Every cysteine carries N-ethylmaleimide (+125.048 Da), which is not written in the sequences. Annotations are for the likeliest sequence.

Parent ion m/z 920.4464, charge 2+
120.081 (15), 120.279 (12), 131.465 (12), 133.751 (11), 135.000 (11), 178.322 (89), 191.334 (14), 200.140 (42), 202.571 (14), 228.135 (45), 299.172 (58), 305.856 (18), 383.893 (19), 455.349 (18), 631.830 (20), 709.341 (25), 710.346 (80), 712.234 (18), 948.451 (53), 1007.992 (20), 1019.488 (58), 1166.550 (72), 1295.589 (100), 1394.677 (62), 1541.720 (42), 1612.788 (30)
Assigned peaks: 948.451 y(9), 1019.488 y(10), 1166.550 y(11), 1295.589 y(12), 1394.677 y(13), 1541.720 y(14), 1612.788 y(15), 228.135 b(2), 299.172 b(3), 200.140 a(2), 120.081 imm(F)
Assignment: NIAFVEFADEQSSGVAR (0.90)
Mods: none
Precursor error: -0.9 ppm
Share of listed intensity explained: 60%
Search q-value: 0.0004
Measured neutral mass: 1838.878 Da

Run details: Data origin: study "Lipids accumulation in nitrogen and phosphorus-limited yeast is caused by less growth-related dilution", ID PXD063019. Species in the dataset: Yarrowia lipolytica and Rhodotorula toruloides. Recorded for this sample: strain: IFO0880; material: cells; method: label-free data-dependent acquisition, Orbitrap Fusion Lumos. Peptides were produced with trypsin as the protease. Fragmentation by HCD.